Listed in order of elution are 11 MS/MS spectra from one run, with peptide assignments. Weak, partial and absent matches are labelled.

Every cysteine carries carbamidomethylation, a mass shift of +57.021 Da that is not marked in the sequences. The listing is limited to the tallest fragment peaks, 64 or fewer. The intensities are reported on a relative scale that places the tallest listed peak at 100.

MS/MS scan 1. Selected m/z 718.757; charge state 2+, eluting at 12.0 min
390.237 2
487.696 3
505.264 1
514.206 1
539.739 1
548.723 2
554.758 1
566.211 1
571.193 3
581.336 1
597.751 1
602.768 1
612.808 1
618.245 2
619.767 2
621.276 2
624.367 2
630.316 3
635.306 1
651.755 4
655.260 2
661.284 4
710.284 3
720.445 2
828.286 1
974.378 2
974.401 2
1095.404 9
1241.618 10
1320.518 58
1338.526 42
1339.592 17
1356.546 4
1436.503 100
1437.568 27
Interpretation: (pyro)-QPSS(ph)PY(ph)EDKDK
Certainty: very likely
Lower-ranked matches: (pyro)-QPS(ph)SPY(ph)EDKDK [long shot]
Positional isomers that this scan does not fully resolve.
Explained peaks (best match): 1436.503 parent, 487.696 y7^2, 571.193 y8^2, 974.378 y7, 390.237 y3, 505.264 y4

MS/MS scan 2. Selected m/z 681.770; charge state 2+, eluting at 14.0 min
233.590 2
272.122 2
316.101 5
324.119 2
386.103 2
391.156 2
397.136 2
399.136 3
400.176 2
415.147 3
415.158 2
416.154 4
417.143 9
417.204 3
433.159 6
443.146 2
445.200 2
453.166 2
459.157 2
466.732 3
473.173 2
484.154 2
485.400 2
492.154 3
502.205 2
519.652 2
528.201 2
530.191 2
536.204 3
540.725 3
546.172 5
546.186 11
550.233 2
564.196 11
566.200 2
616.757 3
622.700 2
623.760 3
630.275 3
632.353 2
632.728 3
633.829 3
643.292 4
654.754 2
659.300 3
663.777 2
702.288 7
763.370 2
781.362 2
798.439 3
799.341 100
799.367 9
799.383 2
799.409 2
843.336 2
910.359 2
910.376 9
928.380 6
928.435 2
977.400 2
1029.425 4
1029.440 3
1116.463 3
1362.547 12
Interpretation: MDSTEPPY(ph)SQK
Certainty: near certain
Lower-ranked matches: none
Explained peaks: 799.341 y6, 546.186 b5-H2O, 564.196 b5, 417.143 b4-H2O, 910.376 y7-H2O, 702.288 y5, 433.159 internal DSTE, 928.380 y7, 316.101 b3-H2O, 1029.425 y8, 1116.463 y9, 536.204 a5, 400.176 y6^2

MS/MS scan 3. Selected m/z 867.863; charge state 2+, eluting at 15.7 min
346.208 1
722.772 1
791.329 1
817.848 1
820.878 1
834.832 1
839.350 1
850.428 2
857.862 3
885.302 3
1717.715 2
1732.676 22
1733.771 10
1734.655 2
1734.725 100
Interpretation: GPSY(ph)GEDVSNTTTAQK
Certainty: toss-up
Lower-ranked matches: GPS(ph)YGEDVSNTTTAQK [long shot]
Positional isomers that this scan does not fully resolve.
Explained peaks (best match): 1734.725 parent, 885.302 b8, 850.428 y8, 839.350 y15^2, 346.208 y3

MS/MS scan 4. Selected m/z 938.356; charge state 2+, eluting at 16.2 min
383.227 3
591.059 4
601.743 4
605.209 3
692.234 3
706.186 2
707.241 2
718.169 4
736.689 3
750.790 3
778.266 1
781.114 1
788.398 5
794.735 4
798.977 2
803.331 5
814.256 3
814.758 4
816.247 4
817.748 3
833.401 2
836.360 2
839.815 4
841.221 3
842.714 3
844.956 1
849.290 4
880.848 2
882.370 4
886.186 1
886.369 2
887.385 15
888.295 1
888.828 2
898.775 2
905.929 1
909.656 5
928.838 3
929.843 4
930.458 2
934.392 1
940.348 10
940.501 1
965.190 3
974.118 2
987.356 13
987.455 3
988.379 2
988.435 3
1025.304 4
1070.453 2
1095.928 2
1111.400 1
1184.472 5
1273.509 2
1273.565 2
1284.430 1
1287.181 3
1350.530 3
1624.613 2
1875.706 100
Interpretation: GGHS(ph)SVSTESESSSFHSS
Certainty: long shot
Lower-ranked matches: GGHSS(ph)VSTESESSSFHSS [long shot]
Positional isomers that this scan does not fully resolve.
Explained peaks (best match): 1875.706 parent, 1184.472 y11, 929.843 parent-NH3^2, 692.234 b7, 605.209 b6, 1624.613 y15

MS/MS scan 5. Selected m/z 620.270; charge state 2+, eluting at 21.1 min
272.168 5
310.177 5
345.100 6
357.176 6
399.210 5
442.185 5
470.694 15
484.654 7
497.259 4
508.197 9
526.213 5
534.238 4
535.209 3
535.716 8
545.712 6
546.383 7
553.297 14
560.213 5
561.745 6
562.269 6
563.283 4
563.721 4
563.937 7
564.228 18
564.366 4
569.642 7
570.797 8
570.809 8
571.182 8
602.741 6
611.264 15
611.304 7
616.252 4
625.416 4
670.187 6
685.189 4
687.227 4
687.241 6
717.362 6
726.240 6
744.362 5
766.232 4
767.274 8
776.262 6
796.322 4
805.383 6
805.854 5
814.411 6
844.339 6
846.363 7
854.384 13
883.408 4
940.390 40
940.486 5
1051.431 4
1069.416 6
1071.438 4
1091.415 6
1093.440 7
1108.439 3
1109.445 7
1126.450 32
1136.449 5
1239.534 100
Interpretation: LGEGSY(ph)GSVYK
Certainty: near certain
Lower-ranked matches: none
Explained peaks: 1239.534 parent, 940.390 y8, 1126.450 y10, 470.694 y8^2, 611.264 parent-H2O^2, 553.297 y5, 1093.440 b10, 1069.416 y9, 357.176 b4, 726.240 b7-H2O, 687.241 b6, 310.177 y2, 442.185 y7^2, 526.213 y9-H2O^2, 563.721 y10^2, 1051.431 y9-H2O, 796.322 y6, 1108.439 y10-H2O, 535.209 y9^2

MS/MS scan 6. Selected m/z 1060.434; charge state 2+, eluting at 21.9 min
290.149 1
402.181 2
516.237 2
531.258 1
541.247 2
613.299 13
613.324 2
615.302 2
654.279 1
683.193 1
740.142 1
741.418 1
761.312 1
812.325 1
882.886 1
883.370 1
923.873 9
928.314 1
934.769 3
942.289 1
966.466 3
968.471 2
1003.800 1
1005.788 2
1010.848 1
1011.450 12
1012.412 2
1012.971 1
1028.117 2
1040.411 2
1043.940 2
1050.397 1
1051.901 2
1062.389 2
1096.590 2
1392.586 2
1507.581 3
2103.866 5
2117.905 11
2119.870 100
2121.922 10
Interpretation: CLPTSDSS(ph)PEPQQPPEDR
Certainty: very likely
Lower-ranked matches: none
Explained peaks: 2119.870 parent, 613.299 y5, 1011.450 parent-H3PO4^2, 923.873 y16^2, 1507.581 b13, 966.466 y8, 1051.901 parent-NH3^2, 541.247 b5-H2O, 516.237 y4, 928.314 b8, 761.312 b7, 290.149 y2

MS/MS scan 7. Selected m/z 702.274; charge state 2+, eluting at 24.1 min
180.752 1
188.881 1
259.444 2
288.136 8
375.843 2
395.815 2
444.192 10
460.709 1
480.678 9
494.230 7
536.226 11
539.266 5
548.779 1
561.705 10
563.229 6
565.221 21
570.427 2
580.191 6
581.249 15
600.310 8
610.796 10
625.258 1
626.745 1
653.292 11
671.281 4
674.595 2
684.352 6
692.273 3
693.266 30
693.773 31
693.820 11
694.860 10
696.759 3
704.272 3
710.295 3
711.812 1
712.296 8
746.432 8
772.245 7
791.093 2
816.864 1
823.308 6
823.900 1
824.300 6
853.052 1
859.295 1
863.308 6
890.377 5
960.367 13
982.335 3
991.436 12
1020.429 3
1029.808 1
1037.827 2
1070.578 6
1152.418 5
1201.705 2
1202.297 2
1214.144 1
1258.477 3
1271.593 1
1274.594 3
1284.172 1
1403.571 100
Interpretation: EWQHEEFY(ph)R
Certainty: near certain
Lower-ranked matches: none
Explained peaks: 693.773 parent-NH3^2, 693.266 parent-H2O^2, 565.221 y3, 581.249 b4, 960.367 y6, 653.292 parent-H3PO4^2, 444.192 b3, 288.136 a2, 823.308 y5, 710.295 b5

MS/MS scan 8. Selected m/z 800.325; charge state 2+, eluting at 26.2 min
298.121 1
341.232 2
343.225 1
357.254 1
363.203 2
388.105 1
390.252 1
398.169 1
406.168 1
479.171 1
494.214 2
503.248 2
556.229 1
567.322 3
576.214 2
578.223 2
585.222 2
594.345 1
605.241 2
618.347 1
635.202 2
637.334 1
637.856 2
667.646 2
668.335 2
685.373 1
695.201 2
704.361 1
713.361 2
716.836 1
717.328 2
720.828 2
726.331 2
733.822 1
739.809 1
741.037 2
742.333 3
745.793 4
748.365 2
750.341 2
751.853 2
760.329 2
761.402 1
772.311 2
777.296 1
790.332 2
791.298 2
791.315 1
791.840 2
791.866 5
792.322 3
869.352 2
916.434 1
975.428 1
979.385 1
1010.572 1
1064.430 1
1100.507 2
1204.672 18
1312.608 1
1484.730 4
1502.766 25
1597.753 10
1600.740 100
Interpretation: QFM(ox)AET(ph)QFTSGEK
Certainty: long shot
Lower-ranked matches: QFM(ox)AETQFTS(ph)GEK [long shot]; QFM(ox)AETQFT(ph)SGEK [long shot]
Positional isomers that this scan does not fully resolve.
Explained peaks (best match): 494.214 b4, 605.241 b5-H2O, 503.248 y5-H2O, 668.335 y6, 791.315 parent-H2O^2

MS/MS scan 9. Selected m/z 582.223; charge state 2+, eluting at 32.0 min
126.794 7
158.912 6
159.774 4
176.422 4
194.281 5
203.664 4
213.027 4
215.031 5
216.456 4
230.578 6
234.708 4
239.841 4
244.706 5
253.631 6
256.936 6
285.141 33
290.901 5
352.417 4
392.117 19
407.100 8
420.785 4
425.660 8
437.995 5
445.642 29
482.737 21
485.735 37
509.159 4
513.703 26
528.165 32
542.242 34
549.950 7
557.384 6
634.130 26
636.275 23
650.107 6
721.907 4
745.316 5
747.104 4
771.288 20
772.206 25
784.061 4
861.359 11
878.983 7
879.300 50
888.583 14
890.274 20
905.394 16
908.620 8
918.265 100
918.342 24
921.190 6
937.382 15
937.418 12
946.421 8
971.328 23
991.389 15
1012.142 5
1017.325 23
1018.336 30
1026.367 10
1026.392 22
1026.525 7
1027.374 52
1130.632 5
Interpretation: HFY(ph)Y(ph)FVK
Certainty: near certain
Lower-ranked matches: none
Explained peaks: 918.265 b5, 879.300 y5, 528.165 b3, 1018.336 b6 13C, 634.130 internal FY(ph)Y(ph), 636.275 y4, 1017.325 b6, 1026.367 y6, 509.159 b6^2

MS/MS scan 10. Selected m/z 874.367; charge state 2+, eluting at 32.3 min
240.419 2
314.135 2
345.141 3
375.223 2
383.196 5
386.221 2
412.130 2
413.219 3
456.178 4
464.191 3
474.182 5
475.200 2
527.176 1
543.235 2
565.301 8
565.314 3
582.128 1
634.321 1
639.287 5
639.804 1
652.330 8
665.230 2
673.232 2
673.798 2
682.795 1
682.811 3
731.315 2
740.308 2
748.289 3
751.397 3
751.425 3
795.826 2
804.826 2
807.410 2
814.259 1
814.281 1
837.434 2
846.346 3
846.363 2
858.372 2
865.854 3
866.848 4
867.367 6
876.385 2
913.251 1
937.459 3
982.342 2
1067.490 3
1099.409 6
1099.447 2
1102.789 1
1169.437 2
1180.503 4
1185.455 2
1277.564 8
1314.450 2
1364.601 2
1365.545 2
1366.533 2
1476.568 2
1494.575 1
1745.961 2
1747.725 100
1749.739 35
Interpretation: GPVEGY(ph)EENEEFLR
Certainty: toss-up
Lower-ranked matches: none
Explained peaks: 1747.725 parent, 383.196 b4, 865.854 parent-NH3^2, 665.230 b6-H2O, 1365.545 y10, 1476.568 y11-H2O, 807.410 y6, 1494.575 y11

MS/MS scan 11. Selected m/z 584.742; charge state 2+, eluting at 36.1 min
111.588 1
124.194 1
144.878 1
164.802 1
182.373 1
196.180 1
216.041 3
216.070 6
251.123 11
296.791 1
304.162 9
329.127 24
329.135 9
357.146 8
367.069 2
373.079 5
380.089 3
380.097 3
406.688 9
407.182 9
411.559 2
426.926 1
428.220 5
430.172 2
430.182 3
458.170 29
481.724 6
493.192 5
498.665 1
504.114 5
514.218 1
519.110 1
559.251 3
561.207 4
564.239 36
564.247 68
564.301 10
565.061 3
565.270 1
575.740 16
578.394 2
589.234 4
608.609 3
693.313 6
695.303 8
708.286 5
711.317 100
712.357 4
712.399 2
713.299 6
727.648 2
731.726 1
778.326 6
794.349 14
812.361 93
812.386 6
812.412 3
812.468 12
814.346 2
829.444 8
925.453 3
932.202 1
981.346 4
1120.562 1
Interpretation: Y(ph)LTFMEER
Certainty: near certain
Lower-ranked matches: none
Explained peaks: 711.317 y5, 812.361 y6, 564.247 y4, 458.170 b3, 329.127 a2, 575.740 parent-H2O^2, 794.349 y6-H2O, 406.688 y6^2, 304.162 y2, 693.313 y5-H2O, 925.453 y7, 216.041 a1, 430.172 a3

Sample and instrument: Source species: Homo sapiens. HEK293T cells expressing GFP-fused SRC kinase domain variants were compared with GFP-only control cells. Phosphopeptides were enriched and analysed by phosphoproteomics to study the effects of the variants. Sample conditions: strain: HEK293T; material: cell lysate; extract: TiO2 phosphopeptide enrichment. Enzymatic digestion was performed using trypsin.